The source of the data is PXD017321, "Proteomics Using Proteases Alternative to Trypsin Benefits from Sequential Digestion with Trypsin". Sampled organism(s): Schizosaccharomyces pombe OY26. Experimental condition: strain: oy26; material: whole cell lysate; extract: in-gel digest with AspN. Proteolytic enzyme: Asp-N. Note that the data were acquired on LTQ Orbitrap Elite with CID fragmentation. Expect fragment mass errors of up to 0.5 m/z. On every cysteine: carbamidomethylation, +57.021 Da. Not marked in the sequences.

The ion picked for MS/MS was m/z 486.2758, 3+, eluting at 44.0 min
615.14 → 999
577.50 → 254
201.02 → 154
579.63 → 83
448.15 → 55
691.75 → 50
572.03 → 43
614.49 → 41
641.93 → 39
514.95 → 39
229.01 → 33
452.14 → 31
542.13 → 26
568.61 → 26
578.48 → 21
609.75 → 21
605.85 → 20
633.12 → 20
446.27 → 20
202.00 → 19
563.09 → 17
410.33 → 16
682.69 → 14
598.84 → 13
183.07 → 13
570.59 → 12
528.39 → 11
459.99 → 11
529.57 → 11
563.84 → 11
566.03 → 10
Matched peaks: y12 2+ = 615.14; a2 = 201.02; y11 2+ = 579.63; y13 3+ = 448.15; b12 2+ = 641.93; y10 2+ = 514.95; b2 = 229.01; b10 2+ = 542.13; y12-H2O 2+ = 605.85
Call: DIAESKRKPGLSVG
Confidence: 99%
Modified residues: none | Formula: C62H109N19O21 | Calculated monoisotopic mass: 1455.8045 Da | Share of listed intensity explained: 68% | Backbone bonds with an ion: 6 of 13 | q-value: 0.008 | Species: Schizosaccharomyces pombe | Order not fixed by the main ion series: S5-G10, L11-S12, V13-G14